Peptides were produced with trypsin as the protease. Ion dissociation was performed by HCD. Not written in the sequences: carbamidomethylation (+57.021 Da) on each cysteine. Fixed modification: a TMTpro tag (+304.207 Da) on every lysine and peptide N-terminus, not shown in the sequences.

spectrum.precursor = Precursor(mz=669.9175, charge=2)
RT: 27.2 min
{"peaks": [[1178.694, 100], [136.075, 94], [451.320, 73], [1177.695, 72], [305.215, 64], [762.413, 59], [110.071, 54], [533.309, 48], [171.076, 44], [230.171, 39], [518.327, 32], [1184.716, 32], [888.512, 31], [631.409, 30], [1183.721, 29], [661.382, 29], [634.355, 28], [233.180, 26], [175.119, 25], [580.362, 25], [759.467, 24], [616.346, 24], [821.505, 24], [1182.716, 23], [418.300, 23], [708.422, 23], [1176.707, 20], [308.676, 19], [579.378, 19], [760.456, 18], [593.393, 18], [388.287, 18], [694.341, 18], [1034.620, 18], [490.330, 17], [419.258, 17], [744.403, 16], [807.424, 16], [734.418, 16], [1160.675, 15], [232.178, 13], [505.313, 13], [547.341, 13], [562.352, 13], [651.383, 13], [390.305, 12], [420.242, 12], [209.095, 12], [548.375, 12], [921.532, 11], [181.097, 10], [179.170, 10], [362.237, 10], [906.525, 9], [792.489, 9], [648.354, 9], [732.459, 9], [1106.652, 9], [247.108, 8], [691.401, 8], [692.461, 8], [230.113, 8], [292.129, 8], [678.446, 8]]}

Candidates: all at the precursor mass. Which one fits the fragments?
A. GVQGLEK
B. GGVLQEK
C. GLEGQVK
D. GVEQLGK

Choice B, GGVLQEK.

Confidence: 0.99
Marked peaks: 305.215 = cleaved tag; 362.237 = b1; 419.258 = b2; 451.320 = y1; 490.330 = a3; 518.327 = b3; 562.352 = y2-H2O; 580.362 = y2; 631.409 = b4; 691.401 = y3-NH3; 708.422 = y3; 759.467 = b5; 821.505 = y4; 888.512 = b6